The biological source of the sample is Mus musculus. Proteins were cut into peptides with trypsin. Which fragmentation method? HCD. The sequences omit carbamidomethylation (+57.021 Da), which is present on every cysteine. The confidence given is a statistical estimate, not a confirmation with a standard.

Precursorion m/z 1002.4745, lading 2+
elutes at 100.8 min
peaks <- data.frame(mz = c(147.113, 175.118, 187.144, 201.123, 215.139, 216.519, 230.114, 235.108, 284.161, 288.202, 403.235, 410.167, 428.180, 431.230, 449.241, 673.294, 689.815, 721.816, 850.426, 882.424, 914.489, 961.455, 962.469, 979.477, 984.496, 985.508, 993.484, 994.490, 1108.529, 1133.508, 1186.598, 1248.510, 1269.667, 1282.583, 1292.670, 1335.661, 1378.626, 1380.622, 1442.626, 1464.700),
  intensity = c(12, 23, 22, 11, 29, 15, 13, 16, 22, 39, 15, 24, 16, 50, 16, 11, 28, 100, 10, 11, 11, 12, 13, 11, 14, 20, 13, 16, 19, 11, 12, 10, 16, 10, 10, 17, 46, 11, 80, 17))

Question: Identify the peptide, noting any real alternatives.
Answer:
- TISFIPPDGDFELM(ox)SYR: confident

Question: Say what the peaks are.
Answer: 175.118 is y1; 961.455 is y7; 1133.508 is y9; 1248.510 is y10; 673.294 is y11++; 1442.626 is y12; 721.816 is y12++; 215.139 is b2; 449.241 is b4; 1378.626 is y12-CH4SO; 689.815 is y12-CH4SO++; 284.161 is b3-H2O; 431.230 is b4-H2O; 187.144 is a2; 993.484 is precursor-H2O++; 201.123 is int. IS; 235.108 is int. SF